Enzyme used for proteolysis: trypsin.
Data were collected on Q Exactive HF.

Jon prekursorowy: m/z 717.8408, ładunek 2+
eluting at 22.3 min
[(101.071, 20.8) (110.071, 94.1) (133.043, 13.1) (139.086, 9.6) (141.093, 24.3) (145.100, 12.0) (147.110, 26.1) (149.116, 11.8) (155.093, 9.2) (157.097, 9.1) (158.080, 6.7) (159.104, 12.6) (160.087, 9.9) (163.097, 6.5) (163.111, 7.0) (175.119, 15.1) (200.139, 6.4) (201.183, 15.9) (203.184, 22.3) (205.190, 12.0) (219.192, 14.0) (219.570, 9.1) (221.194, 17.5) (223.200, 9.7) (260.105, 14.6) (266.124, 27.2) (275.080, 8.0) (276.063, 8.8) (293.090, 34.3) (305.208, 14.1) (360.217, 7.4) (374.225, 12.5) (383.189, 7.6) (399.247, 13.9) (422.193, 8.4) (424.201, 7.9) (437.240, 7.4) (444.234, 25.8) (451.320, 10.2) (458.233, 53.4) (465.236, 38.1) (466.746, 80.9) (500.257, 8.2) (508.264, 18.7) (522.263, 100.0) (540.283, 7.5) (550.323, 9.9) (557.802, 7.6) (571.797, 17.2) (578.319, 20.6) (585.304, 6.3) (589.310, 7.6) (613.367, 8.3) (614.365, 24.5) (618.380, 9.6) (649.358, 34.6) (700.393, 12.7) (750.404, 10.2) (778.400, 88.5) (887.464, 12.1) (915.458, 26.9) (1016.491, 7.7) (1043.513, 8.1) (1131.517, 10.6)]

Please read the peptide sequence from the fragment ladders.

Precursor m/z 717.8408 at 2+ works out to 1433.667 Da neutral mass.

Beginning at a proton (1.007), read the b ions from the N-terminus:
b1 465.236: +464.229 = C(+57.02) with the terminal +304.21
b2 578.319: +113.083 = L/I
b3 649.358: +71.039 = A
b4 778.400: +129.042 = E
b5 915.458: +137.058 = H
b6 1043.513: +128.055 = Q
Interval from the last b ion to the full peptide (MH+ less H2O): 373.15 = an unresolved gap

Result: (+304.21)-C(+57.02)LAEHQ{373.15}, incomplete where a mass is shown. Read L as L or I.

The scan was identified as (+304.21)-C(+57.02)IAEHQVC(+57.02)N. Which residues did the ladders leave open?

373.15: VC(+57.02)N, 373.142 by calculation
Whole peptide: calculated 1433.670 Da, measured 1433.667.

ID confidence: very strong
Interpreted peaks: Imm-Q 101.07; Imm-H 110.07; Imm-C(cam) 133.04; internal-VC(+57.02) 260.11; internal-HQ 266.12; y2-H2O 275.08; y2-NH3 276.06; y2 293.09; intact tag 305.21; a1 437.24; b5²⁺ 458.23; b1 465.24; b6²⁺ 522.26; a2 550.32; b7²⁺ 571.80; b2 578.32; b3 649.36; a4 750.40; b4 778.40; a5 887.46; b5 915.46; b6 1043.51